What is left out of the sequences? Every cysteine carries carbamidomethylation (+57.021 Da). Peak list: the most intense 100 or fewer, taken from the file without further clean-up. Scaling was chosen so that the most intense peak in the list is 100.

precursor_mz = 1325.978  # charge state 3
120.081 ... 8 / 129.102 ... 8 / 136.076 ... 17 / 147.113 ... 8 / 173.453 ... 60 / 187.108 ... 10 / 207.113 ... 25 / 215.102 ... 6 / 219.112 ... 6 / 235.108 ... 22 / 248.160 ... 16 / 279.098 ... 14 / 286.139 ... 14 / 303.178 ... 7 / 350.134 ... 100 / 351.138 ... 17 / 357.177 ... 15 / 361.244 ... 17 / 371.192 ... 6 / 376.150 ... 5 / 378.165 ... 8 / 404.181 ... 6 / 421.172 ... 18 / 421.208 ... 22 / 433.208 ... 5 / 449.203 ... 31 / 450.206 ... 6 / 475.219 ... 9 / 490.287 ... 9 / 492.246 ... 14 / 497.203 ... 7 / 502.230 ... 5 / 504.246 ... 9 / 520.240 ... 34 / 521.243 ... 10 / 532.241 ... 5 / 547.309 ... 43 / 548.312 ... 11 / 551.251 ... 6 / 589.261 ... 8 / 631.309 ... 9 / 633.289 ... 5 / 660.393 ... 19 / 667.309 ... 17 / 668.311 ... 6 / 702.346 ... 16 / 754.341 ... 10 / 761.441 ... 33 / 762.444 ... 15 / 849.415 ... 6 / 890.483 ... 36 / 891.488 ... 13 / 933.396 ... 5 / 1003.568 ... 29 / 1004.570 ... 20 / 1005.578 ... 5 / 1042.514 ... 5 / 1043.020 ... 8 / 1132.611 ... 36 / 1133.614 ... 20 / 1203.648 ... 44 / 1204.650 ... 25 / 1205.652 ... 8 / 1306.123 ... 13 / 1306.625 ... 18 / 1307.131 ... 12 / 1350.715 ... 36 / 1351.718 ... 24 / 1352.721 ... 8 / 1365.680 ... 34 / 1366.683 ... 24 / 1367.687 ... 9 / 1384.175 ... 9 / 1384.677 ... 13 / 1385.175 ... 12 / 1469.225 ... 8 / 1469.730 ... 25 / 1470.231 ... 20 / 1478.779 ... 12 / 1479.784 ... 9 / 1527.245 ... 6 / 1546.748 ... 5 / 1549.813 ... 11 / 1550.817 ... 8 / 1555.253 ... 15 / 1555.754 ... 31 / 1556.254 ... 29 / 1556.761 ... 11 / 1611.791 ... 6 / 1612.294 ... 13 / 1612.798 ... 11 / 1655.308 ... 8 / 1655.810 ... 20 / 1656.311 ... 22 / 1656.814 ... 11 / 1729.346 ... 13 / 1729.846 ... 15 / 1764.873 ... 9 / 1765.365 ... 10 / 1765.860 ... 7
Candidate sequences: {"AYDVAFSLGDGLRPGSLYDANDEAQFAELETLGELTK": 0.99}
Mods: none; Chemical formula: C176H267N43O62; Precursor neutral mass: 3974.912 Da; Order taken from the database: A1-Y2, G9-D10, G11-L12, P14-E23
Fragment assignments: 147.113: y1, 248.160: y2, 361.244: y3, 490.287: y4, 547.309: y5, 660.393: y6, 761.441: y7, 890.483: y8, 1003.568: y9, 1132.611: y10, 1203.648: y11, 1350.715: y12, 1478.779: y13, 1549.813: y14, 1306.123: y24 2+, 1384.175: y25 2+, 1469.225: y27 2+, 1555.253: y29 2+, 1611.791: y30 2+, 1655.308: y31 2+, 235.108: b2, 350.134: b3, 449.203: b4, 520.240: b5, 667.309: b6, 754.341: b7, 1365.680: b13, 129.102: y1-H2O, 1546.748: y29-NH3 2+, 502.230: b5-H2O, 849.415: b8-H2O, 207.113: a2, 421.208: a4, 492.246: a5, 187.108: int(DV-CO), 215.102: int(DV), 219.112: int(AF), 279.098: int(YD), 286.139: int(DVA), 378.165: int(YDV), 433.208: int(DVAF), 633.289: int(PGSLYD), 120.081: imm F, 136.076: imm Y, 351.138: b3 isotope, 450.206: b4 isotope, 521.243: b5 isotope, 548.312: y5 isotope, 668.311: b6 isotope, 762.444: y7 isotope, 891.488: y8 isotope, 1004.570: y9 isotope, 1005.578: y9 2nd isotope, 1133.614: y10 isotope, 1204.650: y11 isotope, 1205.652: y11 2nd isotope, 1306.625: y24 2+ isotope, 1307.131: y24 2+ 2nd isotope, 1351.718: y12 isotope, 1352.721: y12 2nd isotope, 1366.683: b13 isotope, 1367.687: b13 2nd isotope, 1384.677: y25 2+ isotope, 1385.175: y25 2+ 2nd isotope, 1469.730: y27 2+ isotope, 1470.231: y27 2+ 2nd isotope, 1479.784: y13 isotope, 1550.817: y14 isotope, 1555.754: y29 2+ isotope, 1556.254: y29 2+ 2nd isotope, 1556.761: y29 2+ 3rd isotope, 1612.294: y30 2+ isotope, 1612.798: y30 2+ 2nd isotope, 1655.810: y31 2+ isotope, 1656.311: y31 2+ 2nd isotope, 1656.814: y31 2+ 3rd isotope

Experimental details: The study's record names Sulfurospirillum multivorans and Sulfurospirillum cavolei NBRC 109482. Experimental condition: material: cells; extract: crude extract, short SDS gel cleanup. The proteins were cleaved with trypsin. Instrument used: Orbitrap Fusion. Fragmentation used: HCD.